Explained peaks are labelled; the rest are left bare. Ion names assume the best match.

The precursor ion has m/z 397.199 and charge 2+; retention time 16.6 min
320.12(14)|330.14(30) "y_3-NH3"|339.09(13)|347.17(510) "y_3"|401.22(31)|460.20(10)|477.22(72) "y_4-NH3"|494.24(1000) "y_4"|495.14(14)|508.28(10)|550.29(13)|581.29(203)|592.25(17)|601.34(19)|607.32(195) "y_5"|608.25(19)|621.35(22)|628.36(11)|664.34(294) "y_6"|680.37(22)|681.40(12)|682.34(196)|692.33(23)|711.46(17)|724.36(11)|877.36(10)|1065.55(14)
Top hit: EGLFGDR
Probability correct: 99%
Molecular formula: C34H52N10O12 | Neutral mass: 792.383 Da | Residues the ladder does not order: G5-R7

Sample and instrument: Species of origin: Phytophthora nicotianae. Sample details: material: zoospore flagella membrane fraction; time: zoospore stage; medium: V8 liquid medium, then 2% water agar for 7 days, zoospores released in water; extract: membrane-enriched (Mem-PER), SDS-PAGE gel band in-gel tryptic digest. For digestion, trypsin was used. For these measurements the instrument was timsTOF Pro.